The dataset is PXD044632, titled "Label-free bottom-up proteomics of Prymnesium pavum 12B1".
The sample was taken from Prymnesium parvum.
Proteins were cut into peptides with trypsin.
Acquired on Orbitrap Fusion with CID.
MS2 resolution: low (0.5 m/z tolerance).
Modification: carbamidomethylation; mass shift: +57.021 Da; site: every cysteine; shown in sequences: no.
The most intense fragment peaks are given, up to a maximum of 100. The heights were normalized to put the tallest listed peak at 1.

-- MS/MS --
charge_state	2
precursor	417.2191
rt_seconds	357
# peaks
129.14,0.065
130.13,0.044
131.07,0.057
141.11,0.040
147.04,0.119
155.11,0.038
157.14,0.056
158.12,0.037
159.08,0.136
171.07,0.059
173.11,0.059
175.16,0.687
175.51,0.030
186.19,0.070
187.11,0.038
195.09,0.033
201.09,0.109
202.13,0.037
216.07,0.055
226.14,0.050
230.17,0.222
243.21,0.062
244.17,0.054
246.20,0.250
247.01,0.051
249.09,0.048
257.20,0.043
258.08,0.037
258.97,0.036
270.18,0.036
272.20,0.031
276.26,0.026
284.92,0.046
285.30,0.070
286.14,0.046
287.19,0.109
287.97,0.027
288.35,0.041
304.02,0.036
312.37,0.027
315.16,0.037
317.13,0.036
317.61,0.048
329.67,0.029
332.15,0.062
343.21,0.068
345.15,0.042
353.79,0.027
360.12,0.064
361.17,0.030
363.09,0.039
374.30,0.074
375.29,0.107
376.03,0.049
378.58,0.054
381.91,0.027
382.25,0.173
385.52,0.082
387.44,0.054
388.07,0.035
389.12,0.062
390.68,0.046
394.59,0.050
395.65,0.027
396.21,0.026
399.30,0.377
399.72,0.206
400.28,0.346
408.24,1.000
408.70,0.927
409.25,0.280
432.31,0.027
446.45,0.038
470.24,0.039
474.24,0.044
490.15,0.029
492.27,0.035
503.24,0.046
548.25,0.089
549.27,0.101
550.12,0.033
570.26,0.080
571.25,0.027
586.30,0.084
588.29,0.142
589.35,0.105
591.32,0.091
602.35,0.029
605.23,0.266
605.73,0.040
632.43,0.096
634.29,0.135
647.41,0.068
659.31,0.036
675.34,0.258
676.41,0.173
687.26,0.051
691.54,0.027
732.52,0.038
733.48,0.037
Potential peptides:
1) TGSNVEVK - very strong, 98%
Modified residues: none
Chemical formula: C34H60N10O14
Theoretical neutral mass: 832.4290 Da
Mass error: -6.5 ppm
Intensity explained: 23%
Bonds covered: 4 of 7
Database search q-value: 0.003
Protein match: Chromo domain-containing protein (AB1Y20_019713, A0AB34JUW1)
Protein positions: 407-414
Precursor neutral mass: 832.424 Da
Peak annotations: y1-H2O (129.14) | a2 (131.07) | b2-H2O (141.11) | y1 (147.04) | b2 (159.08) | y2 or b3 (246.20) | b4 (360.12) | y3 (375.29) | p-H2O^2+ (408.24) | b6 or y5 (588.29) | y6 (675.34) | b7 (687.26)